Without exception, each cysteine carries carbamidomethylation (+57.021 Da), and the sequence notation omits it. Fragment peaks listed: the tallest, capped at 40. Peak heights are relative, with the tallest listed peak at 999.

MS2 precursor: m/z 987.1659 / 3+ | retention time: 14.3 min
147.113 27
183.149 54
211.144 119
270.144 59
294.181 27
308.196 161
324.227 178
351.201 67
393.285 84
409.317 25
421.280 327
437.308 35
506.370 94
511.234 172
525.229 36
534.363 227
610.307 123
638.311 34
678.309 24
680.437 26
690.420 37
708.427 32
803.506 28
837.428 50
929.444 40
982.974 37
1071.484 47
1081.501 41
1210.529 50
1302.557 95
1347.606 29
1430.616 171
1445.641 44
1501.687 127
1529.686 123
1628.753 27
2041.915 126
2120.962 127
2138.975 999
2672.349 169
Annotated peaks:
147.113,y1
294.181,y2
351.201,y3
511.234,y4
610.307,y5
837.428,y7
1081.501,y9
1210.529,y10
1347.606,y11
1501.687,y13
2041.915,y18
2138.975,y19
2672.349,y24
708.427,b7
2120.962,y19-H2O
270.144,b3-H2O
690.420,b7-H2O
803.506,b8-H2O
680.437,a7
183.149,internal-LP-CO
211.144,internal-LP
308.196,internal-LPP
324.227,internal-PLL
421.280,internal-LPPL
525.229,internal-PPSEN
534.363,internal-PPLLI
638.311,internal-PPSENL
Proposed sequence: SSLPPLLIPPSENLGPHEEDQVVCGFK (0.99)
Explained intensity: 80% | Bonds covered: 14 of 26 | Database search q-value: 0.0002 | Measured neutral mass: 2958.476 Da

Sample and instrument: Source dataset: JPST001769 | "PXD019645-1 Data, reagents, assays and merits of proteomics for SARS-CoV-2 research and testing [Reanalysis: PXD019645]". The proteins had been digested by trypsin. The measurements were made on Orbitrap Fusion Lumos.